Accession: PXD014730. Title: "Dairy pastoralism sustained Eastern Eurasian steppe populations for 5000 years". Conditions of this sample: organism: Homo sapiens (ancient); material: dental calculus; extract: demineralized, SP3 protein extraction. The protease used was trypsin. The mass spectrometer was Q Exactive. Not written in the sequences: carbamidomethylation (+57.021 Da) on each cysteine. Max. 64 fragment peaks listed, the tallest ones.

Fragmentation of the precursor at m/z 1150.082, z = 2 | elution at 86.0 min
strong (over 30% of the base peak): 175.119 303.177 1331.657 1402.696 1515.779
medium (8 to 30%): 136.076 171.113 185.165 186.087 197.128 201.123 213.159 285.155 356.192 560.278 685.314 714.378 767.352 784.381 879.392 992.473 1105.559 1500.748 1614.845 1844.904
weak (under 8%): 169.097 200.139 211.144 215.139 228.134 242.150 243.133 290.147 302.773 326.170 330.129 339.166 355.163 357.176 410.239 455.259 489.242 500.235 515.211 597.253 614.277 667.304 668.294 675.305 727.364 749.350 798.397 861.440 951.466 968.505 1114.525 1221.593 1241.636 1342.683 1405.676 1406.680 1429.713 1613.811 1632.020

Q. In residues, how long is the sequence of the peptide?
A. Residue count: 22.

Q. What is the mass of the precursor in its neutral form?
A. Neutral mass: 2298.149 Da; formula: (m/z − 1.00728) × 2.

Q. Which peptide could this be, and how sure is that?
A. {"AVANVN[Deamidated]DVIAPEIIGFDAADQR": "fairly high"}

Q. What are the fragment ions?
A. 169.097 [int AP] | 171.113 [b2] | 175.119 [y1] | 185.165 [int VI-CO] | 186.087 [int AN] | 213.159 [int VI] | 215.139 [int EI-CO] | 242.150 [b3] | 243.133 [int EI] | 285.155 [int VAN] | 303.177 [y2] | 330.129 [int VN[Deamidated]D] | 339.166 [b4-NH3] | 356.192 [b4] | 455.259 [b5] | 489.242 [y4] | 560.278 [y5] | 667.304 [b7-H2O] | 668.294 [b7-NH3] | 675.305 [y6] | 685.314 [b7] | 767.352 [b8-NH3] | 784.381 [b8] | 879.392 [y8] | 968.505 [b10] | 992.473 [y9] | 1105.559 [y10] | 1331.657 [y12] | 1402.696 [y13] | 1515.779 [y14] | 1614.845 [y15] | 1844.904 [y17]

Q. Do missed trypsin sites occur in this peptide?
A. The peptide contains none.

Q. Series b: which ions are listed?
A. b2, b3, b4, b5, b7, b8 and b10.

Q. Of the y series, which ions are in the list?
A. y1, y2, y4, y5, y6, y8, y9, y10, y12, y13, y14, y15 and y17.